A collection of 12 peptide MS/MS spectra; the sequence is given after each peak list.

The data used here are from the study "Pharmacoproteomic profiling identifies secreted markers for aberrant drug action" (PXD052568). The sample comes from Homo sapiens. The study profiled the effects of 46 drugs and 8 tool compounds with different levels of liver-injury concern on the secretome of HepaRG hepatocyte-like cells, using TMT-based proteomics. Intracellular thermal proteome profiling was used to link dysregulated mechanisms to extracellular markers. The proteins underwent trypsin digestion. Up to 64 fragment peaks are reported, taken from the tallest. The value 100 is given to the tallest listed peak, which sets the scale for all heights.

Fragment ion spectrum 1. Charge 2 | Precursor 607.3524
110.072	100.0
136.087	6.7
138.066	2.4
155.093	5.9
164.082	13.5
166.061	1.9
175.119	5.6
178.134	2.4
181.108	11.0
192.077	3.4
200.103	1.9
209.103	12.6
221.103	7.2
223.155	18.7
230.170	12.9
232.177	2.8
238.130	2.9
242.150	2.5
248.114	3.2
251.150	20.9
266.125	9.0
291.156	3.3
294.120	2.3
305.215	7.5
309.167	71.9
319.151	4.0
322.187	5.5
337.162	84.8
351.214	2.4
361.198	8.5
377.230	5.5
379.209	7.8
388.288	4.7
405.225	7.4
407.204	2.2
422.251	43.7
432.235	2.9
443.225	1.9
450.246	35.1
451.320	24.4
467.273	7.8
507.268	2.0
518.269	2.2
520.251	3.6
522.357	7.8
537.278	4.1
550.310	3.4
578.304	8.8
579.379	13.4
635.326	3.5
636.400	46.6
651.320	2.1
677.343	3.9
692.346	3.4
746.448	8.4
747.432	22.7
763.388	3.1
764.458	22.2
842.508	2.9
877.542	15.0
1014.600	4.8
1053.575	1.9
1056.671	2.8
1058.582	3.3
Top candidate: AGAHLQGGAK[TMTpro]
Assignment confidence: 99%
Monoisotopic mass: 1212.6900 Da; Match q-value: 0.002; Taxon: Homo sapiens
Assigned peaks: 110.072 = H immonium; 181.108 = int(AH-CO); 200.103 = b3; 209.103 = int(AH); 223.155 = int(HL-CO); 242.150 = int(LQ); 251.150 = int(HL); 266.125 = int(GAH); 305.215 = cleaved tag; 309.167 = a4; 319.151 = b4-H2O; 322.187 = int(AHL); 337.162 = b4; 379.209 = int(HLQ); 422.251 = a5; 432.235 = b5-H2O; 450.246 = b5; 451.320 = y1; 522.357 = y2; 550.310 = a6; 578.304 = b6; 579.379 = y3; 635.326 = b7; 636.400 = y4; 692.346 = b8; 747.432 = y5-NH3; 763.388 = b9; 764.458 = y5; 877.542 = y6; 1014.600 = y7

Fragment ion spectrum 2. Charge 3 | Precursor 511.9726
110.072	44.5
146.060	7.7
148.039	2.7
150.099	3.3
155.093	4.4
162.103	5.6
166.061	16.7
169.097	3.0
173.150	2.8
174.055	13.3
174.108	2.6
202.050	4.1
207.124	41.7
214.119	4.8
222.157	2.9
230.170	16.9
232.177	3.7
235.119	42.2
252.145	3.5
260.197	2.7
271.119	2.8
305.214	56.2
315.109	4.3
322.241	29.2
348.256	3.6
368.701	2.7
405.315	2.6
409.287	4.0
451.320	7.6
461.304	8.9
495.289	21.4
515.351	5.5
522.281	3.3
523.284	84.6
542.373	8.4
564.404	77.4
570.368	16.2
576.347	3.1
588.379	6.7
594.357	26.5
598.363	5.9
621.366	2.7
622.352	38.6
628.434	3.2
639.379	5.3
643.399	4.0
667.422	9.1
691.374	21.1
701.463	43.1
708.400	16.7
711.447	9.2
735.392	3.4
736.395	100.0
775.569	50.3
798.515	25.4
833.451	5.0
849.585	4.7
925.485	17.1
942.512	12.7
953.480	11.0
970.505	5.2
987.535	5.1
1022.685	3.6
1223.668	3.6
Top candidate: [TMTpro]-W[Dioxidation]VNPHK[TMTpro]L
Assignment confidence: 90%
Monoisotopic mass: 1532.8960 Da; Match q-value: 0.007; Taxon: Homo sapiens
Assigned peaks: 110.072 = H immonium; 207.124 = int(PH-CO); 214.119 = int(VN); 235.119 = int(PH); 305.214 = cleaved tag; 495.289 = a1; 523.284 = b1; 542.373 = int(HK[TMTpro]-CO); 564.404 = y2; 570.368 = int(HK[TMTpro]); 594.357 = a2; 622.352 = b2; 667.422 = int(PHK[TMTpro]); 701.463 = y3; 708.400 = a3; 736.395 = b3; 798.515 = y4; 833.451 = b4; 942.512 = a5; 953.480 = b5-NH3; 970.505 = b5

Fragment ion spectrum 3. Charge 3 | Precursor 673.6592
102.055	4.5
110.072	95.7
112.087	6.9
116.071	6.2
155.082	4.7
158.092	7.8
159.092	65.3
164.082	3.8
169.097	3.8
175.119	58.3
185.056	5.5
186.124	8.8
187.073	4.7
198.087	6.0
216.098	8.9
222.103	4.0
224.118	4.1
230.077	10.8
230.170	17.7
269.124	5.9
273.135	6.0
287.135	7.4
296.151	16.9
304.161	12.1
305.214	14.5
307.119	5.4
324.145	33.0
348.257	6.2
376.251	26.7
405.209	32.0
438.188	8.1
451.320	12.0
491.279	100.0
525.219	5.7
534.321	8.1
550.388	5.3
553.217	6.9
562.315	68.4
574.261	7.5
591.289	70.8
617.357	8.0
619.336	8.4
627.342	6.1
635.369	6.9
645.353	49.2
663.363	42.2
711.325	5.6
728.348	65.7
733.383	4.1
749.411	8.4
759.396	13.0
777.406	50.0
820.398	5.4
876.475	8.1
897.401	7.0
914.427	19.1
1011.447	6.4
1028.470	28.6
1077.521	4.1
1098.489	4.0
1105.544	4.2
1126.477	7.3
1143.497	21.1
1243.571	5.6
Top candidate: [TMTpro]-ADATNVN[Deamidated]NWHWTER
Assignment confidence: 98%
Monoisotopic mass: 2017.9567 Da; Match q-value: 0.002; Taxon: Homo sapiens
Assigned peaks: 102.055 = E immonium; 110.072 = H immonium; 112.087 = R-NH3 immonium; 158.092 = y1-NH3; 159.092 = W immonium; 175.119 = y1; 187.073 = int(DA); 198.087 = int(TN-H2O); 216.098 = int(TN); 230.077 = int(N[Deamidated]N); 287.135 = y2-NH3; 296.151 = y4^2; 304.161 = y2; 305.214 = cleaved tag; 324.145 = int(WH); 348.257 = a1; 376.251 = b1; 405.209 = y3; 438.188 = int(NWH); 491.279 = b2; 534.321 = a3; 553.217 = int(N[Deamidated]NWH); 562.315 = b3; 574.261 = y4-NH3; 591.289 = y4; 635.369 = a4; 645.353 = b4-H2O; 663.363 = b4; 711.325 = y5-NH3; 728.348 = y5; 749.411 = a5; 759.396 = b5-H2O; 777.406 = b5; 876.475 = b6; 897.401 = y6-NH3; 914.427 = y6; 1011.447 = y7-NH3; 1028.470 = y7; 1105.544 = b8; 1126.477 = y8-NH3; 1143.497 = y8

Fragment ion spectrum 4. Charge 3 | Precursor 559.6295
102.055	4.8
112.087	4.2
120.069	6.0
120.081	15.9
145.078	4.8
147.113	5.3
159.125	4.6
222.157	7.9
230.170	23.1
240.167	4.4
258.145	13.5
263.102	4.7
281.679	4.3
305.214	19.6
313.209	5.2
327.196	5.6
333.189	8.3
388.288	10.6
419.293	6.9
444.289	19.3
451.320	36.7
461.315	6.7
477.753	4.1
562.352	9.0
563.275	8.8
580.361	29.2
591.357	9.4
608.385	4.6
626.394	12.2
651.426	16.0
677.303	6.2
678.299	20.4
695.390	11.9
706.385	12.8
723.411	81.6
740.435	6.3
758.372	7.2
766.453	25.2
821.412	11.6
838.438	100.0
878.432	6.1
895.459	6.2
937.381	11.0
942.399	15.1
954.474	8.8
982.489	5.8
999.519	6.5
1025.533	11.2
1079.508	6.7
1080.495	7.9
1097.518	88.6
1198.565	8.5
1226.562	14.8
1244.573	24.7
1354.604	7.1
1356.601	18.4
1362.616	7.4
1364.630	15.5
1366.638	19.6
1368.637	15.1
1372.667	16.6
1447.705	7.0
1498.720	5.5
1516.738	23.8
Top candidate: [TMTpro]-RFN[Deamidated]DGSDEK[TMTpro]
Assignment confidence: 99%
Monoisotopic mass: 1675.8663 Da; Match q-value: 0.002; Taxon: Homo sapiens
Assigned peaks: 102.055 = E immonium; 112.087 = R-NH3 immonium; 120.081 = F immonium; 263.102 = int(FN[Deamidated]); 281.679 = y2-H2O^2; 305.214 = cleaved tag; 451.320 = y1; 461.315 = b1; 562.352 = y2-H2O; 580.361 = y2; 591.357 = b2-NH3; 608.385 = b2; 695.390 = y3; 706.385 = b3-NH3; 723.411 = b3; 821.412 = b4-NH3; 838.438 = b4; 878.432 = b5-NH3; 895.459 = b5; 954.474 = y6; 982.489 = b6; 1079.508 = b7-H2O; 1080.495 = b7-NH3; 1097.518 = b7; 1198.565 = y8-H2O; 1226.562 = b8

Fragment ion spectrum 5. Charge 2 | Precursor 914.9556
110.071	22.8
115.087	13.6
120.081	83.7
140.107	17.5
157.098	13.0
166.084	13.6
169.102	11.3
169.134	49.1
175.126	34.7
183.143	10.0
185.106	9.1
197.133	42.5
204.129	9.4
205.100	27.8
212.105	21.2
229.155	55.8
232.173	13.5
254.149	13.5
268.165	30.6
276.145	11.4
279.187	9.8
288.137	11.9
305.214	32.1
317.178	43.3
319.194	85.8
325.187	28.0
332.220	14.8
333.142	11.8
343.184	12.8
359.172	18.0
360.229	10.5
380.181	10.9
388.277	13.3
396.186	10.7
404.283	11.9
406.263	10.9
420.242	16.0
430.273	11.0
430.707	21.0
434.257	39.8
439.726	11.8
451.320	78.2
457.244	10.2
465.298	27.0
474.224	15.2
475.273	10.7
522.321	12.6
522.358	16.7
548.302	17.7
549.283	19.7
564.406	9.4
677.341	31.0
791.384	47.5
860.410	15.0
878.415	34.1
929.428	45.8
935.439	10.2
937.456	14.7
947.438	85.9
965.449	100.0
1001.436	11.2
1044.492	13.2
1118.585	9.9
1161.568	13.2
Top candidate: [TMTpro]-ENENSSPVAGAFGVF
Assignment confidence: 99%
Monoisotopic mass: 1827.8964 Da; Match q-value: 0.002; Taxon: Homo sapiens; Peptide ends: one end was not made by the enzyme
Assigned peaks: 120.081 = F immonium; 166.084 = y1; 268.165 = int(PVA); 305.214 = cleaved tag; 325.187 = int(PVAG); 406.263 = a1; 434.257 = b1; 548.302 = b2; 677.341 = b3; 791.384 = b4; 860.410 = b5-H2O; 878.415 = b5; 937.456 = a6; 947.438 = b6-H2O; 965.449 = b6; 1044.492 = b7-H2O; 1161.568 = b8

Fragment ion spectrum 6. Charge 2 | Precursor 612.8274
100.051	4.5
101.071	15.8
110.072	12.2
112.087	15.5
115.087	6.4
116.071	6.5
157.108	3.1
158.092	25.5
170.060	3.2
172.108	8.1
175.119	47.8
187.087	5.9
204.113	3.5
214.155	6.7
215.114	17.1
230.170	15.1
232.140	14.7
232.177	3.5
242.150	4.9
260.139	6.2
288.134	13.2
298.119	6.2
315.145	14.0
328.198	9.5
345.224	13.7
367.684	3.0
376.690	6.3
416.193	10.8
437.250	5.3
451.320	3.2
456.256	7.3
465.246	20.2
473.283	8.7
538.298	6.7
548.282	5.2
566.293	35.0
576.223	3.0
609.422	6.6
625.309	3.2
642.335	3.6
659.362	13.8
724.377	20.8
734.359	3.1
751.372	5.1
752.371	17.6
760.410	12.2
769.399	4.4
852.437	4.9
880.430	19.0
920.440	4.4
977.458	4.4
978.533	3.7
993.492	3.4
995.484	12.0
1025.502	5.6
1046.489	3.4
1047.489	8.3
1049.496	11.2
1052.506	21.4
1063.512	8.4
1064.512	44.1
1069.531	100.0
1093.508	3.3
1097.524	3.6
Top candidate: [TMTpro]-C[Carbamidomethyl]TWQLGR
Assignment confidence: 99%
Monoisotopic mass: 1223.6406 Da; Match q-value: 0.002; Taxon: Homo sapiens
Assigned peaks: 101.071 = Q immonium; 112.087 = R-NH3 immonium; 157.108 = y1-H2O; 158.092 = y1-NH3; 175.119 = y1; 214.155 = int(QL-CO); 215.114 = y2-NH3; 232.140 = y2; 242.150 = int(QL); 260.139 = int(TW-CO); 288.134 = int(TW); 315.145 = int(WQ); 328.198 = y3-NH3; 345.224 = y3; 416.193 = int(TWQ); 437.250 = a1; 456.256 = y4-NH3; 465.246 = b1; 473.283 = y4; 538.298 = a2; 548.282 = b2-H2O; 566.293 = b2; 642.335 = y5-NH3; 659.362 = y5; 724.377 = a3; 734.359 = b3-H2O; 752.371 = b3; 760.410 = y6; 852.437 = a4; 880.430 = b4

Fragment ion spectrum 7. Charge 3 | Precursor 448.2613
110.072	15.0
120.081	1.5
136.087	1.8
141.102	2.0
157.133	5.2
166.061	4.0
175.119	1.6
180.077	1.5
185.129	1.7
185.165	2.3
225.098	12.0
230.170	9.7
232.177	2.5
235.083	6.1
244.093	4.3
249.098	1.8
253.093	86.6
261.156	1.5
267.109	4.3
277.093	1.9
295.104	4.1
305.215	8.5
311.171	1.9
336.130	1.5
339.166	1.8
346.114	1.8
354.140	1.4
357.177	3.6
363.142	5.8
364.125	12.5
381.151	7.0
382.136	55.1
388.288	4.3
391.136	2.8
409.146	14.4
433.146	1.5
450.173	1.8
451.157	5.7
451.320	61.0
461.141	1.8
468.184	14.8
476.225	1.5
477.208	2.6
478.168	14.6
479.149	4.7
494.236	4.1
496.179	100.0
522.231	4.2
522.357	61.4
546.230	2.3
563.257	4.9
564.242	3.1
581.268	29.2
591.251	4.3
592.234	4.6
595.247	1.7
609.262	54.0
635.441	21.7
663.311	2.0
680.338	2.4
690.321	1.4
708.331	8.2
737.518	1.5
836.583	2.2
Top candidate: DHENIVIAK[TMTpro]
Assignment confidence: 99%
Monoisotopic mass: 1341.7577 Da; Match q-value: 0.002; Taxon: Homo sapiens
Assigned peaks: 110.072 = H immonium; 157.133 = int(IA-CO); 185.129 = int(IA); 225.098 = a2; 235.083 = b2-H2O; 244.093 = int(EN); 249.098 = int(HE-H2O); 253.093 = b2; 267.109 = int(HE); 305.215 = cleaved tag; 339.166 = int(ENI-H2O); 354.140 = a3; 357.177 = int(ENI); 363.142 = int(HEN-H2O); 364.125 = b3-H2O; 381.151 = int(HEN); 382.136 = b3; 451.320 = y1; 468.184 = a4; 478.168 = b4-H2O; 479.149 = b4-NH3; 494.236 = int(HENI); 496.179 = b4; 522.357 = y2; 581.268 = a5; 591.251 = b5-H2O; 592.234 = b5-NH3; 609.262 = b5; 635.441 = y3; 680.338 = a6; 690.321 = b6-H2O; 708.331 = b6

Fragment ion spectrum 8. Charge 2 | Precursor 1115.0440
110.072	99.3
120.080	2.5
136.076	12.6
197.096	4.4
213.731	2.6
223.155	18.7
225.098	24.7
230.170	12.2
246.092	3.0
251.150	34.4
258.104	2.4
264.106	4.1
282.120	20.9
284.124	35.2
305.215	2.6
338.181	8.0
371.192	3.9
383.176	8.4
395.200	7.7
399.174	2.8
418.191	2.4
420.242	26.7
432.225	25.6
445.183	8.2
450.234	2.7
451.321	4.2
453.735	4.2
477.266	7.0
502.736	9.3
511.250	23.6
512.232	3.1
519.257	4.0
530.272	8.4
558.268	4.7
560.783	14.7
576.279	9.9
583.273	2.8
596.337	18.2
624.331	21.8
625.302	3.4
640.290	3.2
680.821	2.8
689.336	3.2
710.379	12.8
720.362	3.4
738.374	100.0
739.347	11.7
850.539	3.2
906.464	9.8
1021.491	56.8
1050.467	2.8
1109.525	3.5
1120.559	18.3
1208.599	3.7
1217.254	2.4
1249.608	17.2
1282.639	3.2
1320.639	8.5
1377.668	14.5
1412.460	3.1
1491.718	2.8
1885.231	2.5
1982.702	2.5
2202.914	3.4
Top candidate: [TMTpro]-DGFNPADVEAGLYGSHLY
Assignment confidence: 99%
Monoisotopic mass: 2228.0711 Da; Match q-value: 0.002; Taxon: Homo sapiens; Peptide ends: one end was not made by the enzyme
Assigned peaks: 110.072 = H immonium; 120.080 = F immonium; 136.076 = Y immonium; 223.155 = int(HL-CO); 225.098 = int(SH); 251.150 = int(HL); 282.120 = int(GSH); 284.124 = int(PAD); 305.215 = cleaved tag; 338.181 = int(SHL); 371.192 = int(EAGL); 420.242 = b1; 432.225 = y3; 445.183 = int(YGSH); 477.266 = b2; 512.232 = int(PADVE); 519.257 = y4; 558.268 = y5-H2O; 576.279 = y5; 583.273 = int(PADVEA); 596.337 = a3; 624.331 = b3; 710.379 = a4; 720.362 = b4-H2O; 738.374 = b4; 739.347 = y6; 906.464 = b6; 1021.491 = b7; 1109.525 = y10; 1120.559 = b8; 1208.599 = y11; 1249.608 = b9; 1320.639 = b10; 1377.668 = b11; 1491.718 = y14

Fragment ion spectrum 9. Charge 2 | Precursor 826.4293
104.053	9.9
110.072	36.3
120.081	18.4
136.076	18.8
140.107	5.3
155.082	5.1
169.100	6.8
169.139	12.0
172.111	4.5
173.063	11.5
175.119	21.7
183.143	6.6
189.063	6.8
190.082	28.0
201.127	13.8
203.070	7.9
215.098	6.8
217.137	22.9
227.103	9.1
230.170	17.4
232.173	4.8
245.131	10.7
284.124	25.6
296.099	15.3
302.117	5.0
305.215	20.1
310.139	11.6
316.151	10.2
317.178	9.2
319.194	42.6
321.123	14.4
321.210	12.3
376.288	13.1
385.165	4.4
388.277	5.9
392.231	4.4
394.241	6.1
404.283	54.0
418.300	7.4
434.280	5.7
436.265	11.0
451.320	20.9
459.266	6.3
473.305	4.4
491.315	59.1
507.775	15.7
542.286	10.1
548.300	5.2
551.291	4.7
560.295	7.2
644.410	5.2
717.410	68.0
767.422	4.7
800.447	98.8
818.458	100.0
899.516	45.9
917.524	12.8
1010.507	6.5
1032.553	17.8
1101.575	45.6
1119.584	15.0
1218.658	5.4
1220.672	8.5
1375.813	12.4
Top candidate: [TMTpro]-VSPETVDSVIMGN
Assignment confidence: 99%
Monoisotopic mass: 1650.8459 Da; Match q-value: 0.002; Taxon: Homo sapiens; Peptide ends: one end was not made by the enzyme
Assigned peaks: 104.053 = M immonium; 190.082 = y2; 217.137 = int(IM-CO); 227.103 = int(PE); 245.131 = int(IM); 305.215 = cleaved tag; 316.151 = int(TVD); 321.123 = y3; 376.288 = a1; 404.283 = b1; 473.305 = b2-H2O; 491.315 = b2; 717.410 = b4; 800.447 = b5-H2O; 818.458 = b5; 899.516 = b6-H2O; 917.524 = b6; 1032.553 = b7; 1101.575 = b8-H2O; 1119.584 = b8; 1218.658 = b9

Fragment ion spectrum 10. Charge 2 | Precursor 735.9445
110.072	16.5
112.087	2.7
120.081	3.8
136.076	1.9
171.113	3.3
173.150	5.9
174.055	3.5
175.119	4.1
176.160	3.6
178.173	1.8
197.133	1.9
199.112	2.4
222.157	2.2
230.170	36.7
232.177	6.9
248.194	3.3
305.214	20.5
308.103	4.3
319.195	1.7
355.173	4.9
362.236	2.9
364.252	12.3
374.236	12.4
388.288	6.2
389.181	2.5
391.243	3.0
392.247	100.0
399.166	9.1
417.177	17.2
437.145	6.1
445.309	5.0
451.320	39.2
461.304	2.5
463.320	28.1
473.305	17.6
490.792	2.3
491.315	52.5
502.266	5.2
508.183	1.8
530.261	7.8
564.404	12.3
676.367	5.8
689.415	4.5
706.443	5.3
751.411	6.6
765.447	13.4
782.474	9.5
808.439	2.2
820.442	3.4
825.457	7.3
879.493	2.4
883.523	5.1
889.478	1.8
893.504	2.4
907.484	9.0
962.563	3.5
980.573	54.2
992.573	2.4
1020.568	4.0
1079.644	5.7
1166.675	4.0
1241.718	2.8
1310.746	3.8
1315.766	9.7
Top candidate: [TMTpro]-SVPTW[Dioxidation]LK[TMTpro]
Assignment confidence: 90%
Monoisotopic mass: 1469.8739 Da; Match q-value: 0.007; Taxon: Homo sapiens
Assigned peaks: 305.214 = cleaved tag; 364.252 = a1; 392.247 = b1; 399.166 = int(PTW[Dioxidation]-H2O); 417.177 = int(PTW[Dioxidation]); 451.320 = y1; 463.320 = a2; 473.305 = b2-H2O; 490.792 = y5^2; 491.315 = b2; 530.261 = int(PTW[Dioxidation]L); 564.404 = y2; 689.415 = b4; 765.447 = y3-NH3; 782.474 = y3; 879.493 = a5; 883.523 = y4; 889.478 = b5-H2O; 907.484 = b5; 962.563 = y5-H2O; 980.573 = y5; 992.573 = a6; 1020.568 = b6; 1079.644 = y6

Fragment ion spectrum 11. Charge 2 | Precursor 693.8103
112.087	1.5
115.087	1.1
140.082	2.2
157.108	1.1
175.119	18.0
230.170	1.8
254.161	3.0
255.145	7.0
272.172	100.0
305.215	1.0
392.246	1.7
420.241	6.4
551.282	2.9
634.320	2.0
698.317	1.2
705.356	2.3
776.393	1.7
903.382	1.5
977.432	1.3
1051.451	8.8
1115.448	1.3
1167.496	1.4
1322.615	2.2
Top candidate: [TMTpro]-N[Deamidated]MM[Oxidation]AAC[Carbamidomethyl]DPR
Assignment confidence: 98%
Monoisotopic mass: 1385.6062 Da; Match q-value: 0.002
Assigned peaks: 112.087 = R-NH3 immonium; 157.108 = y1-H2O; 175.119 = y1; 254.161 = y2-H2O; 255.145 = y2-NH3; 272.172 = y2; 305.215 = cleaved tag; 392.246 = a1; 420.241 = b1; 551.282 = b2; 634.320 = b3-CH4SO; 698.317 = b3; 705.356 = b4-CH4SO; 776.393 = b5-CH4SO; 903.382 = y8-CH4SO; 1051.451 = b7-CH4SO; 1115.448 = b7

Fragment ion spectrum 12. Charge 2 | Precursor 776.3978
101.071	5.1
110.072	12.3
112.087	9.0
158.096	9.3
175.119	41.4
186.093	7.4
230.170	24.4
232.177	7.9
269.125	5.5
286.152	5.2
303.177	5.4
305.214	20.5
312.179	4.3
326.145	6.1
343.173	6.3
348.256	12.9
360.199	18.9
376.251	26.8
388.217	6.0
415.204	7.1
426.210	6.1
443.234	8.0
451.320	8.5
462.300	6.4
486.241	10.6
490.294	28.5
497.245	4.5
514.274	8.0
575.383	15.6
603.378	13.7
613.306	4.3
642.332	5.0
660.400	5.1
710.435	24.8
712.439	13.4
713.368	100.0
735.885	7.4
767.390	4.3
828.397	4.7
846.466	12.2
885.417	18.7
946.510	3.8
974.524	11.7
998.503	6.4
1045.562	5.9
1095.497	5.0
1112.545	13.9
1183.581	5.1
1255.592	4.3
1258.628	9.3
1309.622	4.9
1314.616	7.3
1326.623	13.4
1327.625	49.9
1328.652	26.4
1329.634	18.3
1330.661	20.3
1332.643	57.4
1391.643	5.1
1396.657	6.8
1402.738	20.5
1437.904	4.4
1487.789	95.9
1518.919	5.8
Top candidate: [TMTpro]-ANIGDAQAM[Oxidation]GQR
Assignment confidence: 99%
Monoisotopic mass: 1550.7796 Da; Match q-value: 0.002; Taxon: Homo sapiens
Assigned peaks: 101.071 = Q immonium; 112.087 = R-NH3 immonium; 175.119 = y1; 286.152 = y2-NH3; 303.177 = y2; 305.214 = cleaved tag; 343.173 = y3-NH3; 348.256 = a1; 360.199 = y3; 376.251 = b1; 443.234 = y4-CH4SO; 462.300 = a2; 490.294 = b2; 514.274 = y5-CH4SO; 575.383 = a3; 603.378 = b3; 642.332 = y6-CH4SO; 660.400 = b4; 713.368 = y7-CH4SO; 767.390 = precursor-H2O^2; 828.397 = y8-CH4SO; 846.466 = b6; 885.417 = y9-CH4SO; 974.524 = b7; 998.503 = y10-CH4SO; 1045.562 = b8; 1112.545 = y11-CH4SO